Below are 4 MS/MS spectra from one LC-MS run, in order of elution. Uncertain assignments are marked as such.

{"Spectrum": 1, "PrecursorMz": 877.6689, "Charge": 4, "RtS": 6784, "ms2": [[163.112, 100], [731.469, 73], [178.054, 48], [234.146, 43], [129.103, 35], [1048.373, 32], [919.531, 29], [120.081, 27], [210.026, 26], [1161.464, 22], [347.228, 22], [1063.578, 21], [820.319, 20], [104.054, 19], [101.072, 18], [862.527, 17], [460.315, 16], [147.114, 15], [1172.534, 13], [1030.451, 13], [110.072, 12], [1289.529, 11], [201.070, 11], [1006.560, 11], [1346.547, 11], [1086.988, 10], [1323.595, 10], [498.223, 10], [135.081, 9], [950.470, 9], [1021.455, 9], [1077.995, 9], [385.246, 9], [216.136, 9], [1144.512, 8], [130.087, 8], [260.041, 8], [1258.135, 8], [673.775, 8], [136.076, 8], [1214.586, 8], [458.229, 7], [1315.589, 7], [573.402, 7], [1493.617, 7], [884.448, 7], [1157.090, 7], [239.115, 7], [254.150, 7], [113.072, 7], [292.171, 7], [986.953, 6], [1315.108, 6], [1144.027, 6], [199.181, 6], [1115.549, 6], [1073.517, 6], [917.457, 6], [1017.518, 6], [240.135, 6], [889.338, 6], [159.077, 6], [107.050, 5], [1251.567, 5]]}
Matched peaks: nothing assigned
Suggested sequence: unknown
Measured neutral mass: 3506.646 Da

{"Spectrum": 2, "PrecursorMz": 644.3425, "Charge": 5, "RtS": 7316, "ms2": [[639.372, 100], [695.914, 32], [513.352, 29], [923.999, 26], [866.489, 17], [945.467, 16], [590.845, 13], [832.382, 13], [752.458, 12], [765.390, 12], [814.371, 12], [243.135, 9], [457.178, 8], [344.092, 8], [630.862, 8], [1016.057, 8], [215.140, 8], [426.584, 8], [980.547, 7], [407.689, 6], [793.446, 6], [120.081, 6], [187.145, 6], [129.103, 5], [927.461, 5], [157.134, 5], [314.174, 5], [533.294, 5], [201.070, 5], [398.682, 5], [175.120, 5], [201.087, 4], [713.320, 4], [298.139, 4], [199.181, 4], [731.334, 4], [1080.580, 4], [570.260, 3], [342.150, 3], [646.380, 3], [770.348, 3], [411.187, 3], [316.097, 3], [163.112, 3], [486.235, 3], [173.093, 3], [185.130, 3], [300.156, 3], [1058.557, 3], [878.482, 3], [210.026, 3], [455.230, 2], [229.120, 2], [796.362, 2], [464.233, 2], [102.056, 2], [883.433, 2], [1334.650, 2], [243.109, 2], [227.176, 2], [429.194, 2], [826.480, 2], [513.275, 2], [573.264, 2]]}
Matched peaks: nothing assigned
Suggested sequence: no peptide assigned
Measured neutral mass: 3216.676 Da

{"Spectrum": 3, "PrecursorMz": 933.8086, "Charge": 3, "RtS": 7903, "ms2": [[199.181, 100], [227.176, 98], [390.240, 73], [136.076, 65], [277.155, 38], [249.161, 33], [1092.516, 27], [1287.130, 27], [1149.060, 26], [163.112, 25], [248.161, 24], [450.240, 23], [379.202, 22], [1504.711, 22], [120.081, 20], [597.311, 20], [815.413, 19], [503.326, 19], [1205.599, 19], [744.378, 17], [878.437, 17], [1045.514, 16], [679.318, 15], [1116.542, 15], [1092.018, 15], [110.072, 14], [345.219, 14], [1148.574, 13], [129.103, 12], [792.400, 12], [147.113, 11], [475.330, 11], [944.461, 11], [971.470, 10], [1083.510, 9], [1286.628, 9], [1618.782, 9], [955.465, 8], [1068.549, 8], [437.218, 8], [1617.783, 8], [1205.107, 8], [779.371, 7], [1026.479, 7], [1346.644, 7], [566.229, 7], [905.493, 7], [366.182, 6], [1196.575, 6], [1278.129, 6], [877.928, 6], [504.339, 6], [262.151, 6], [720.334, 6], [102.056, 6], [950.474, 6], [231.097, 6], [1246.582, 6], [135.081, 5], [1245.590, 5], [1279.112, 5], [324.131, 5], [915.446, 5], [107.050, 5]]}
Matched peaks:
* 102.056 = imm(E)
* 110.072 = imm(H)
* 120.081 = imm(F)
* 129.103 = y1-H2O
* 136.076 = imm(Y)
* 147.113 = y1
* 199.181 = a2
* 227.176 = b2
* 231.097 = internal TE
* 248.161 = y2
* 249.161 = internal LY-CO
* 277.155 = internal LY
* 324.131 = internal GEH
* 366.182 = internal AFF
* 379.202 = y3
* 390.240 = b3
* 437.218 = internal GEHL
* 450.240 = y4
* 475.330 = a4
* 503.326 = b4
* 597.311 = y5
* 744.378 = y6
* 815.413 = y7
* 877.928 = y16^2+
* 878.437 = y16^2+ isotope
* 944.461 = y8
* 1026.479 = y19-NH3^2+
* 1045.514 = y9
* 1083.510 = y20-NH3^2+
* 1092.018 = y20^2+
* 1092.516 = y20^2+ isotope
* 1116.542 = y10
* 1196.575 = y22-NH3^2+
* 1205.107 = y22^2+
* 1205.599 = y22^2+ isotope
* 1245.590 = y11
* 1278.129 = y23-NH3^2+
* 1286.628 = y23^2+
* 1287.130 = y23^2+ isotope
* 1346.644 = y12
* 1504.711 = y14
* 1617.783 = y15
* 1618.782 = y15 isotope
Suggested sequence: ILYLINQGEHLGTTEATEAFFAMTK via the M+1 peak, probability 85%
Matched intensity: 82%
Bond coverage: 19 of 24
Source protein: Coatomer subunit gamma-1 (COPG1, Q9Y678)
Position in protein: 51-75
Measured neutral mass: 2798.404 Da (M+1 peak)

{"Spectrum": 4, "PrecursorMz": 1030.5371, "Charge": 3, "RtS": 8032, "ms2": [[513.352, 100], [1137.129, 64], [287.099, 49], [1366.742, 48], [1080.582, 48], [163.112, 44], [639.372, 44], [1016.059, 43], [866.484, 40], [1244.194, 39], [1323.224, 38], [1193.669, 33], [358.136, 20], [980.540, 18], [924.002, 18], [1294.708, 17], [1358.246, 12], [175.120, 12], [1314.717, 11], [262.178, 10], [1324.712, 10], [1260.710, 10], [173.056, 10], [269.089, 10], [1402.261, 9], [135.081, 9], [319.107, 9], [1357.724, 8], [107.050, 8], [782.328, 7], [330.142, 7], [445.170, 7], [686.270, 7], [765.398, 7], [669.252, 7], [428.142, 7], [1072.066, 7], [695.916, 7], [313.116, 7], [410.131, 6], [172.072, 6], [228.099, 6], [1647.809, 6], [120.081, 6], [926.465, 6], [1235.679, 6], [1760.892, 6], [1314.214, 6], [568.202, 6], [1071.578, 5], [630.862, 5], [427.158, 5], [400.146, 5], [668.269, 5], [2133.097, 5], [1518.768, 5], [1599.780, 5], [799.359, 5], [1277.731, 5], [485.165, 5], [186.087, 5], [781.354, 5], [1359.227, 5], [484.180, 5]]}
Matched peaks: nothing assigned
Suggested sequence: unknown
Measured neutral mass: 3088.589 Da

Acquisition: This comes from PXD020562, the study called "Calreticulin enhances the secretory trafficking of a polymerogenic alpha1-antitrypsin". The sample was prepared from Homo sapiens. Experimental condition: strain: Huh7.5; material: hepatoma cells; treatment: transfected with eYFP-ATZ; extract: GFP-Trap pull-down of eYFP-ATZ. Protease: trypsin. Spectra were acquired by HCD fragmentation.